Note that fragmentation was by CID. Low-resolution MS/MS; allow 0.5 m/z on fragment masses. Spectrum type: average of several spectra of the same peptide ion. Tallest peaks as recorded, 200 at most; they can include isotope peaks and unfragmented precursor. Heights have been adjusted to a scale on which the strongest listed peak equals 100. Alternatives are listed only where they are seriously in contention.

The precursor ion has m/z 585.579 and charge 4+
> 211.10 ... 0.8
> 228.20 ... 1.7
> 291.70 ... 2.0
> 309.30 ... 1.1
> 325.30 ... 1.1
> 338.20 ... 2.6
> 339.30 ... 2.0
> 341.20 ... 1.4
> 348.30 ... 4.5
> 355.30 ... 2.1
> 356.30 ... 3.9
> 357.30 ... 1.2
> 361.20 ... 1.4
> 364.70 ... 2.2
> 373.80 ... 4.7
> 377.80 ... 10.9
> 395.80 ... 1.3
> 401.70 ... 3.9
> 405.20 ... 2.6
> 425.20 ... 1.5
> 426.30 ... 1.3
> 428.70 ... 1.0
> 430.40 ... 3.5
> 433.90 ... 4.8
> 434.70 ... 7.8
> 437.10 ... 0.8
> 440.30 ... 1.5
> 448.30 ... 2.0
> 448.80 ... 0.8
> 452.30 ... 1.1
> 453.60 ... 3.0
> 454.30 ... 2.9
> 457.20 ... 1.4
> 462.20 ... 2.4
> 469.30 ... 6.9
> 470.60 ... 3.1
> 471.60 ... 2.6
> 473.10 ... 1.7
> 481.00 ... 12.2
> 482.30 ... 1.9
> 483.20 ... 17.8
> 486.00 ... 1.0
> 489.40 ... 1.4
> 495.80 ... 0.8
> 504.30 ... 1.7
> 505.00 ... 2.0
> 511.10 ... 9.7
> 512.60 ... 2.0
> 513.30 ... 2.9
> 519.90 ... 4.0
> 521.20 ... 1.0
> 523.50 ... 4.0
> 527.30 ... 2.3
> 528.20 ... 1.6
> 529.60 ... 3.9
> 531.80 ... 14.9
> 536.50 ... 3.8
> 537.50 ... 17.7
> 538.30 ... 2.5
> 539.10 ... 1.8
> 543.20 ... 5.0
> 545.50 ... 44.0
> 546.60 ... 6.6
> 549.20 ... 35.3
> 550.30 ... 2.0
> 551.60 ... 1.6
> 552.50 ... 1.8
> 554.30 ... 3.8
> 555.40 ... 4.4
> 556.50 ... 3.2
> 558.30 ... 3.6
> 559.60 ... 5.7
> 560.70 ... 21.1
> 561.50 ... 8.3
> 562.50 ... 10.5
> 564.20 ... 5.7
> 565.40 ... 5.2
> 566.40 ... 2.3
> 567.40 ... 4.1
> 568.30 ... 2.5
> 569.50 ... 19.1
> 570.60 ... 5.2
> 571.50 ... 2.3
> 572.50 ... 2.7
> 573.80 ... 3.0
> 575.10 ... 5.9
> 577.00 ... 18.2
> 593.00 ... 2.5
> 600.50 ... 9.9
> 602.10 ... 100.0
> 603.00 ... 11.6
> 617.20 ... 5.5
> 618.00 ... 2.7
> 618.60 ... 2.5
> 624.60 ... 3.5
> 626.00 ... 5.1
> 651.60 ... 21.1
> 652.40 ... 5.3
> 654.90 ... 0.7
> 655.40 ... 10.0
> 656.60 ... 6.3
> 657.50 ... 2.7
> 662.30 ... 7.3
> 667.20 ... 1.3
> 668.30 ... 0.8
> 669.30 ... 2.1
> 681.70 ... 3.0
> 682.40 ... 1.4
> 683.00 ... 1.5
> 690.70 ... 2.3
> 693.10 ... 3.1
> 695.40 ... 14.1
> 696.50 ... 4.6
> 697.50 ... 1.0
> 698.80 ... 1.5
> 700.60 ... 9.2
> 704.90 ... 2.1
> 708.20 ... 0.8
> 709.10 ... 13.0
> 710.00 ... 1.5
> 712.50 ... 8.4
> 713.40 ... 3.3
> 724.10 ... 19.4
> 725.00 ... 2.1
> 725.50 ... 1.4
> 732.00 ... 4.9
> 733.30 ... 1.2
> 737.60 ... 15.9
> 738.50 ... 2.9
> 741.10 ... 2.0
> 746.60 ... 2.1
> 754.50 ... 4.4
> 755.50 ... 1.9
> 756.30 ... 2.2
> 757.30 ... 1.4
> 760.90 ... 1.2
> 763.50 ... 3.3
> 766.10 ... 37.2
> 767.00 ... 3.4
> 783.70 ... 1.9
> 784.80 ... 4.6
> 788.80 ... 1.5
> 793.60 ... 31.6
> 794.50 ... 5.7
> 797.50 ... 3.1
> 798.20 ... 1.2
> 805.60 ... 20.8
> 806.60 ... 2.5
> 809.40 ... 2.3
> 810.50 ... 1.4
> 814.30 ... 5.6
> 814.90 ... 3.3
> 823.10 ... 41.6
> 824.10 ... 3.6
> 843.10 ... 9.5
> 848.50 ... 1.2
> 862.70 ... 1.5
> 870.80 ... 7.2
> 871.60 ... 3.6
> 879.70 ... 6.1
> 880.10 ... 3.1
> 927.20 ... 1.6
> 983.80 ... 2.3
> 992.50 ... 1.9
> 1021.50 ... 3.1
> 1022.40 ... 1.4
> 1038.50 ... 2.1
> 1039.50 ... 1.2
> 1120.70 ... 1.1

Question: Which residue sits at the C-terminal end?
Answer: R = arginine.

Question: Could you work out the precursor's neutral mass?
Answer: 2338.287 Da. Working: subtract the proton mass 1.00728 from the m/z, then multiply by 4.

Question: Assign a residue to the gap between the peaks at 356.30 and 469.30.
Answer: The gap comes to 113.00. The residue that fits is leucine or isoleucine (L/I), residue mass 113.08.

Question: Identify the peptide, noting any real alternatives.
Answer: KVQLLLNGGDVLETLQEKGER - almost certain, 99%

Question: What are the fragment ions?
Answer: y8++ 481.00; y9++ 545.50; y10++ 602.10; y11++ 651.60; y12++ 709.10; y13++ 737.60; y14++ 766.10; y15++ 823.10; y15+++ 549.20; b3+ 356.30; b4+ 469.30; b6+ 695.40; b10+ 1038.50; b11++ 569.50; y14+++ or b10-H2O++ 511.10; b3+ iso1 357.30; b6+ iso1 696.50; b10+ iso1 1039.50

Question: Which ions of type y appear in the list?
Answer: y8, y9, y10, y11, y12, y13, y14 and y15.

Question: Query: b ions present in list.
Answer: b3, b4, b6, b10 and b11.

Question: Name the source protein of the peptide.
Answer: Glutamate--cysteine ligase catalytic subunit (Gclc, P19468), residues 64 to 84.

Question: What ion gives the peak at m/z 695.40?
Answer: m/z 695.40 represents b6+, namely the first 6 residues (KVQLLL), charge 1+.